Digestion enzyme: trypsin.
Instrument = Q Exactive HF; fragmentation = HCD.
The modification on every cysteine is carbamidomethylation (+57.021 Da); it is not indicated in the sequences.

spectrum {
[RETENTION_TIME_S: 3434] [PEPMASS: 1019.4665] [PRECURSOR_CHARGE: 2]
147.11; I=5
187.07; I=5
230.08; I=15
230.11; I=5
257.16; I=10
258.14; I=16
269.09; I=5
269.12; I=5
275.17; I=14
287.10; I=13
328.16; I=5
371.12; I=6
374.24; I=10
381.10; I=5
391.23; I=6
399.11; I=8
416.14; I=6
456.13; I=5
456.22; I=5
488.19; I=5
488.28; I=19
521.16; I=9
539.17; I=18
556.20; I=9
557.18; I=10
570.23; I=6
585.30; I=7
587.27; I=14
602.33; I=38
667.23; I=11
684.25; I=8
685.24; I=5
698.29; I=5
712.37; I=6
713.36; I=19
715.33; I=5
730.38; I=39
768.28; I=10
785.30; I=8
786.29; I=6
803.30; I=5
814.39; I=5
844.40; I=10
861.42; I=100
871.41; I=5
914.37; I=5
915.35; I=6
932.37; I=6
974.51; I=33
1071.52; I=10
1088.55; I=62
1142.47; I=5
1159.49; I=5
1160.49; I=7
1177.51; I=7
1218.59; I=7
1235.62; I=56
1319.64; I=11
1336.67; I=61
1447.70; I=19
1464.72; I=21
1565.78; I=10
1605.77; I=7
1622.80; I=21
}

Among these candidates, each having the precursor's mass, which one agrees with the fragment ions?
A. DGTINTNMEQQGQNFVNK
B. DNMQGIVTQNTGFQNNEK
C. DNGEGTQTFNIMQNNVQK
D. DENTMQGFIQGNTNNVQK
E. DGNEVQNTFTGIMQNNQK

Choice C (DNGEGTQTFNIMQNNVQK). Totals of matched b and y ions: 1 for A, 2 for B, 18 for C, 5 for D and 5 for E.

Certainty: 0.99
Peak assignments:
- y1+ +K, 147.11
- y2+ +Q, 275.17
- y3+ +V, 374.24
- y4+ +N, 488.28
- y5+ +N, 602.33
- y6+ +Q, 730.38
- y7+ +M, 861.42
- y8+ +I, 974.51
- y9+ +N, 1088.55
- y10+ +F, 1235.62
- y11+ +T, 1336.67
- y12+ +Q, 1464.72
- y13+ +T, 1565.78
- y14+ +G, 1622.80
- b2+ +DN, 230.08
- b3+ +G, 287.10
- b4+ +E, 416.14
- b11+, 1177.51
- y2-H2O+, 257.16
- y2-NH3+, 258.14
- y5-NH3+, 585.30
- y6-NH3+, 713.36
- y7-NH3+, 844.40
- y9-NH3+, 1071.52
- y10-NH3+, 1218.59
- y11-NH3+, 1319.64
- y12-NH3+, 1447.70
- y14-NH3+, 1605.77
- b3-H2O+, 269.09
- b4-NH3+, 399.11
- b5-NH3+, 456.13
- b6-H2O+, 556.20
- b6-NH3+, 557.18
- b7-H2O+, 684.25
- b7-NH3+, 685.24
- b8-H2O+, 785.30
- b8-NH3+, 786.29
- b9-H2O+, 932.37
- b11-H2O+, 1159.49
- b11-NH3+, 1160.49
- internal-GE, 187.07
- internal-TQ, 230.11
- internal-NNV, 328.16
- internal-QNNV, 456.22
- internal-MQNN, 488.19